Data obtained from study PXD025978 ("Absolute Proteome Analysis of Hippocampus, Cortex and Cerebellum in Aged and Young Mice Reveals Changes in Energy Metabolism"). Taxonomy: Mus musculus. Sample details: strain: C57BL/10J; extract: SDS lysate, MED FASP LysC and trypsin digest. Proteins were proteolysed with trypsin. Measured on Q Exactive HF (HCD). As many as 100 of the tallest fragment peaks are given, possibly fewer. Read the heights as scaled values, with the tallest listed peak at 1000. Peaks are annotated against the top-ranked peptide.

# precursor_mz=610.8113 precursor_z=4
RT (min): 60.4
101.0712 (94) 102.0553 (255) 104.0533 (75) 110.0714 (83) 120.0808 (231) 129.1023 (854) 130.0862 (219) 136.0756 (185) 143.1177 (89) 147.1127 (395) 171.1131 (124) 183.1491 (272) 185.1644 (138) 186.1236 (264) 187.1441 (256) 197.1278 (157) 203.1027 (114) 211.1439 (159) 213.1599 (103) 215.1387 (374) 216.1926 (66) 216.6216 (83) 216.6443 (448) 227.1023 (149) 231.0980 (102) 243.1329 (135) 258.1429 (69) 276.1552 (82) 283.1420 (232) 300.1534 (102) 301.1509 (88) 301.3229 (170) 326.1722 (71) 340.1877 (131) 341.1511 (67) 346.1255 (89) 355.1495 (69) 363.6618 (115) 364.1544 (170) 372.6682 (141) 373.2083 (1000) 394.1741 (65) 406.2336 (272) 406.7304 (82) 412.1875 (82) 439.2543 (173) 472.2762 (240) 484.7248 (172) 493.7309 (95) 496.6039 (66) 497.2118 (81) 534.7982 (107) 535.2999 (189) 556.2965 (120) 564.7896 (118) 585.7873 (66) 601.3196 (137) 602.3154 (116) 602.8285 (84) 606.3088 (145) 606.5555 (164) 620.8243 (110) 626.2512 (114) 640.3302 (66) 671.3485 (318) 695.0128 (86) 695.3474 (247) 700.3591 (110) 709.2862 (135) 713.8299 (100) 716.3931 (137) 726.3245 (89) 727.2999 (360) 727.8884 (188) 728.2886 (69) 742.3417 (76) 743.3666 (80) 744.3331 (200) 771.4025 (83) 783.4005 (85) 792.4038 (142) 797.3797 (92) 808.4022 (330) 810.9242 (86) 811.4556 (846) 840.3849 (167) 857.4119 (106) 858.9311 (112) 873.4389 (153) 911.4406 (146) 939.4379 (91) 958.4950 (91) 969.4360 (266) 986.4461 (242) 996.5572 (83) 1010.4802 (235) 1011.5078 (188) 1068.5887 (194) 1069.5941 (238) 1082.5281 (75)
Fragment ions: y1 = 147.1127, y2 = 276.1552, y3 = 373.2083, y4 = 472.2762, y5 = 601.3196, y7 = 811.4556, y7 2+ = 406.2336, y11 2+ = 620.8243, y12 2+ = 671.3485, y13 2+ = 727.8884, y14 2+ = 792.4038, b6 = 744.3331, b6 2+ = 372.6682, b7 = 857.4119, b8 = 986.4461, b8 2+ = 493.7309, y1-H2O = 129.1023, y1-NH3 = 130.0862, y2-H2O = 258.1429, y14-H2O 2+ = 783.4005, b4-NH3 = 497.2118, b5-NH3 = 626.2512, b6-NH3 = 727.2999, b6-H2O 2+ = 363.6618, b6-NH3 2+ = 364.1544, b7-NH3 = 840.3849, b8-NH3 = 969.4360, b8-H2O 2+ = 484.7248, b12-H2O 2+ = 713.8299, b13-H2O 2+ = 742.3417, a1 = 101.0712, precursor-H2O 4+ = 606.3088, precursor-NH3 4+ = 606.5555, int PL-CO = 183.1491, int GK = 186.1236, int TI-CO = 187.1441, int VP = 197.1278, int ET-CO = 203.1027, int PL = 211.1439, int TI = 215.1387, int PE = 227.1023, int ET = 231.0980, int IE = 243.1329, int DGK = 301.1509, int EVP = 326.1722, int PLE = 340.1877, int TED = 346.1255, int PLEV = 439.2543, E immonium = 102.0553
Proposed peptides: {"QDNRETIELTEDGKPLEVPEK": "secure"}
Mods: none | Molecular formula: C103H170N28O40 | Share of listed intensity explained: 62% | Bonds covered: 11 of 20 | Source protein: Vesicular glutamate transporter 2 (Slc17a6, Q8BLE7) | Location: 35-55 | Taxon: Mus musculus | Order taken from the database: Q1-T6, E11-K14, P15-L16